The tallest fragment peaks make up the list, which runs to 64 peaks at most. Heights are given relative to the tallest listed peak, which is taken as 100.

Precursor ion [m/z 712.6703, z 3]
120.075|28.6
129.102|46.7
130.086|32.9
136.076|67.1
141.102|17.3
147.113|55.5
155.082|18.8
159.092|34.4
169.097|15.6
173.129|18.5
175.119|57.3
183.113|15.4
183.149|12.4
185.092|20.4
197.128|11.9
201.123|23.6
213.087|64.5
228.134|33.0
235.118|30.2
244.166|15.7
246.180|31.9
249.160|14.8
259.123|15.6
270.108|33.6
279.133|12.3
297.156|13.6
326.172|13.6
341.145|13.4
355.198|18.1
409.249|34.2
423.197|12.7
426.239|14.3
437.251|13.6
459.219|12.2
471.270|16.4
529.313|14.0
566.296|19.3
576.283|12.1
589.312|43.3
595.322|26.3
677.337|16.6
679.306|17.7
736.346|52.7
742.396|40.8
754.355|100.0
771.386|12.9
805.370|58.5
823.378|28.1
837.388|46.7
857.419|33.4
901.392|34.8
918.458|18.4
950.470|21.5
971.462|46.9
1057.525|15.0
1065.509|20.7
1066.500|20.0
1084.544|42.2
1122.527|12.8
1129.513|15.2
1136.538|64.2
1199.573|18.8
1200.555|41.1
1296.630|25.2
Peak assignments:
m/z 136.076: Y immonium
m/z 175.119: y1
m/z 235.118: b2
m/z 355.198: SGPL internal
m/z 437.251: y3
m/z 566.296: y4
m/z 589.312: b6
m/z 736.346: b7
m/z 754.355: y6
m/z 805.370: b8-H2O
m/z 823.378: b8
m/z 901.392: y7
m/z 918.458: b9-H2O
m/z 1065.509: y9-CH4SO
m/z 1122.527: b11
m/z 1129.513: y9
m/z 1136.538: y10-CH4SO
Peptide call: HPSGPLM[+15.9949]SIADLM[+15.9949]GMEYVR (confident)
Modifications: oxidation on M7 and oxidation on M13 | Monoisotopic mass: 2134.9850 Da | Explained intensity: 36% | Bond coverage: 11 of 18 | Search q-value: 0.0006 | Protein match: Ammonia monooxygenase (MELA_02442, A0A564ZNC4) | Protein positions: 168-186 | Taxon: Candidatus Methylomirabilis | Measured neutral mass: 2134.989 Da | Order taken from the database: H1-P2, S3-L6, I9-A10, G14-M15, Y17-V18

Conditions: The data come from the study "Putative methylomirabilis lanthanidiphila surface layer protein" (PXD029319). The specimen is from Candidatus Methylomirabilis lanthanidiphila. Sample conditions: material: enriched S-layer patches from bioreactor enrichment culture; medium: nitrite mineral medium with methane; extract: S-layer enrichment (SDS boiling, ultracentrifugation). The proteins had been digested by trypsin. Tandem mass spectra were obtained on Q Exactive.